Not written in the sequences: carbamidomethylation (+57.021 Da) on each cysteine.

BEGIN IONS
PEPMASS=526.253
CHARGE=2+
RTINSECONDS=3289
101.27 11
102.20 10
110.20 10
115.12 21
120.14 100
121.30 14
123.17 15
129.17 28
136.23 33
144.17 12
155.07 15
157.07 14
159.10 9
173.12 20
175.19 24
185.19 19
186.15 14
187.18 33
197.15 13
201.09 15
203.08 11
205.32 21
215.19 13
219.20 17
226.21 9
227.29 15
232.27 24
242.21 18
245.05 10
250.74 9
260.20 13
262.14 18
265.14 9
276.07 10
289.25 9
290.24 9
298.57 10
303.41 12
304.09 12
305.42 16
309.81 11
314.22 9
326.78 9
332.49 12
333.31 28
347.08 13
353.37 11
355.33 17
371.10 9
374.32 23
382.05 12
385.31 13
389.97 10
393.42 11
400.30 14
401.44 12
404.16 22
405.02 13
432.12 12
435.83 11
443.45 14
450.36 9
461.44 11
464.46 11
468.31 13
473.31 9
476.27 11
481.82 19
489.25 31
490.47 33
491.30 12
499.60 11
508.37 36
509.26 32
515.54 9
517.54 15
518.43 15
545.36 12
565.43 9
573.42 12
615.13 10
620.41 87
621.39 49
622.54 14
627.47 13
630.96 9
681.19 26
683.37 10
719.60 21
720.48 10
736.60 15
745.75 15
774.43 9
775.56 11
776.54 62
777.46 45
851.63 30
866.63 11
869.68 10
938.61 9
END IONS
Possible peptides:
- AGFGVMDAAGR, probability 99%
PTMs: none; Elemental formula: C44H70N14O14S; Calculated monoisotopic mass: 1050.4917 Da; Intensity explained: 27%; Backbone bonds with an ion: 9 of 10; From protein: Kanamycin resistance protein-related protein (DR_1702, Q9RTQ4); Protein positions: 67-77; Species: Deinococcus radiodurans; Observed mass: 1050.491 Da
Interpreted peaks: a_2 101.27, Imm-F 120.14, b_2 129.17, y_1 175.19, y_2-NH3 215.19, y_2 232.27, y_3 303.41, b_4 333.31, y_4 374.32, y_5 489.25, p-H2O²⁺ 517.54, b_6-H2O 545.36, y_6 620.41, y_8 776.54

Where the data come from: This one is from Deinococcus radiodurans R1 = ATCC 13939 = DSM 20539. Lysates were pulled down with biotinylated 8-oxoG or unmodified 24-mer RNA on streptavidin beads and eluted with high salt. The eluate was run briefly into SDS-PAGE and digested with trypsin in-gel. LC-MS/MS on Orbitrap, with Sequest HT spectral counting. Conditions of this sample: strain: R1 (ATCC 13939); material: whole-cell lysate; genotype: wild type; treatment: 8-oxoG-modified RNA bait; medium: TGY; time: harvested at OD600 0.8; extract: RNA affinity pull-down eluate. Enzyme: trypsin. Peptide fragmentation: HCD. MS2 resolution: low (0.5 m/z tolerance).